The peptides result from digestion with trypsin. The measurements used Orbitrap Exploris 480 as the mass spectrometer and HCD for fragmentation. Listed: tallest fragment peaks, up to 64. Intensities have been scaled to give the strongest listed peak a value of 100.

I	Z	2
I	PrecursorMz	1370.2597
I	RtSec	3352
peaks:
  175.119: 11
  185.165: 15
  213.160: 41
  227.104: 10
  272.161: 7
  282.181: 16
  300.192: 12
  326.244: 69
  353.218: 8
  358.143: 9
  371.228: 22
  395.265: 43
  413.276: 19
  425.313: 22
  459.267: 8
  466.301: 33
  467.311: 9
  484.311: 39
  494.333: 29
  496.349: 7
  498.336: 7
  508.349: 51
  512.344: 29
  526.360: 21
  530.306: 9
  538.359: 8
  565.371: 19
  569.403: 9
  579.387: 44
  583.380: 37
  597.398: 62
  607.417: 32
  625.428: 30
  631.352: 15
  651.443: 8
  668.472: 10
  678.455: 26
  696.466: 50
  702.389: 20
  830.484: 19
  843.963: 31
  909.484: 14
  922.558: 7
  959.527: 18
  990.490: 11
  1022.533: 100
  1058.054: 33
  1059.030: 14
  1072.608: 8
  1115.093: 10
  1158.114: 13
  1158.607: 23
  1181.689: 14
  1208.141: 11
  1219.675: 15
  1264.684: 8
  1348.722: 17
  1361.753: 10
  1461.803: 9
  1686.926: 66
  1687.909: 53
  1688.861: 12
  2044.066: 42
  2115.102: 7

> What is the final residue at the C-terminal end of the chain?
Arginine (R).

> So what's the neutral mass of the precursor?
Mass (neutral) 2738.505 Da, computed as (m/z − 1.00728) × 2.

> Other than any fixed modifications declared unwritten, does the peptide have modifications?
No modifications to list.

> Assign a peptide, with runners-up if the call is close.
* VLLVSLAPEMPGAIEFIEKATANGIR [0.99]

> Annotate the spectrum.
y1 = 175.119 | y4 = 459.267 | y5 = 530.306 | y6 = 631.352 | y7 = 702.389 | y8 = 830.484 | y9 = 959.527 | y10 = 1072.608 | y11 = 1219.675 | y12 = 1348.722 | y13 = 1461.803 | y16 = 1686.926 | y16^2 = 843.963 | y17^2 = 909.484 | y19 = 2044.066 | y19^2 = 1022.533 | y20 = 2115.102 | y20^2 = 1058.054 | y22^2 = 1158.114 | b2 = 213.160 | b3 = 326.244 | b4 = 425.313 | b5 = 512.344 | b6 = 625.428 | b7 = 696.466 | b9 = 922.558 | b5-H2O = 494.333 | b6-H2O = 607.417 | b7-H2O = 678.455 | a2 = 185.165 | a7 = 668.472 | p-NH3^2 = 1361.753 | int. PE = 227.104 | int. SLA = 272.161 | int. LAP = 282.181 | int. LVS = 300.192 | int. IEK-H2O = 353.218 | int. PEM = 358.143 | int. IEK = 371.228 | int. LLVS = 413.276 | y22^2 13C = 1158.607